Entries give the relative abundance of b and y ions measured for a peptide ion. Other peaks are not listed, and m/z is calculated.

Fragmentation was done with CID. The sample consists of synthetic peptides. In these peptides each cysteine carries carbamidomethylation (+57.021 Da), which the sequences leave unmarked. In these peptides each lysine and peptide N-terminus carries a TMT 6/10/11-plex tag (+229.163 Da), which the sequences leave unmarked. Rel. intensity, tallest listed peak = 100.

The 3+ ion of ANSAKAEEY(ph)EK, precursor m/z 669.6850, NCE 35
301.207 ... 12% "b1+"
374.678 ... 3% "y3++"
376.276 ... 34% "y1+"
415.250 ... 12% "b2+"
439.199 ... 1% "y4++"
465.792 ... 57% "b5++"
501.311 ... 49% "b6++"
502.282 ... 12% "b3+"
503.720 ... 4% "y5++"
505.318 ... 12% "y2+"
539.239 ... 4% "y6++"
565.832 ... 100% "b7++"
573.319 ... 13% "b4+"
630.353 ... 62% "b8++"
717.868 ... 12% "y7++"
748.348 ... 30% "y3+"
751.868 ... 10% "b9++"
753.386 ... 9% "y8++"
796.902 ... 13% "y9++"
816.390 ... 44% "b10++"
853.924 ... 30% "y10++"
877.391 ... 79% "y4+"
930.577 ... 10% "b5+"
1001.614 ... 3% "b6+"
1077.470 ... 17% "y6+"
1130.657 ... 3% "b7+"
1259.700 ... 1% "b8+"

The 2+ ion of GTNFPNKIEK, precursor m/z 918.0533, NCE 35
376.276 ... 35% "y1+"
388.239 ... 5% "b2+"
502.282 ... 31% "b3+"
505.318 ... 26% "y2+"
593.882 ... 21% "y6++"
609.356 ... 13% "b7++"
618.402 ... 16% "y3+"
649.351 ... 42% "b4+"
665.898 ... 10% "b8++"
667.416 ... 14% "y7++"
724.437 ... 10% "y8++"
730.419 ... 44% "b9++"
746.403 ... 3% "b5+"
774.961 ... 21% "y9++"
860.446 ... 14% "b6+"
975.660 ... 18% "y4+"
1089.703 ... 8% "y5+"
1186.756 ... 100% "y6+"
1217.704 ... 20% "b7+"
1330.788 ... 20% "b8+"
1333.824 ... 20% "y7+"
1447.867 ... 8% "y8+"
1459.831 ... 38% "b9+"
1548.915 ... 5% "y9+"

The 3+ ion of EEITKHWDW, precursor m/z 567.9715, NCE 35
205.097 ... 3% "y1+"
320.124 ... 6% "y2+"
488.255 ... 11% "b2+"
506.203 ... 51% "y3+"
530.326 ... 60% "b5++"
598.856 ... 100% "b6++"
601.339 ... 6% "b3+"
607.830 ... 6% "y7++"
643.262 ... 9% "y4+"
691.895 ... 9% "b7++"
749.409 ... 17% "b8++"

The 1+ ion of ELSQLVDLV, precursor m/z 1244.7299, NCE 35
359.213 ... 4% "b1+"
472.297 ... 15% "b2+"
559.329 ... 12% "b3+"
687.387 ... 42% "b4+"
773.440 ... 12% "y7+"
800.472 ... 65% "b5+"
899.540 ... 62% "b6+"
1014.567 ... 100% "b7+"
1127.651 ... 35% "b8+"

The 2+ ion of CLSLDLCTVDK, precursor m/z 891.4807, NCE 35
376.276 ... 55% "y1+"
390.201 ... 19% "b1+"
491.303 ... 14% "y2+"
503.285 ... 14% "b2+"
590.371 ... 25% "y3+"
691.419 ... 13% "y4+"
703.401 ... 11% "b4+"
818.428 ... 100% "b5+"
851.449 ... 18% "y5+"
931.512 ... 17% "b6+"
964.534 ... 67% "y6+"
1079.560 ... 25% "y7+"
1091.543 ... 12% "b7+"
1192.590 ... 19% "b8+"
1279.677 ... 20% "y9+"
1291.659 ... 6% "b9+"
1392.761 ... 12% "y10+"
1406.686 ... 54% "b10+"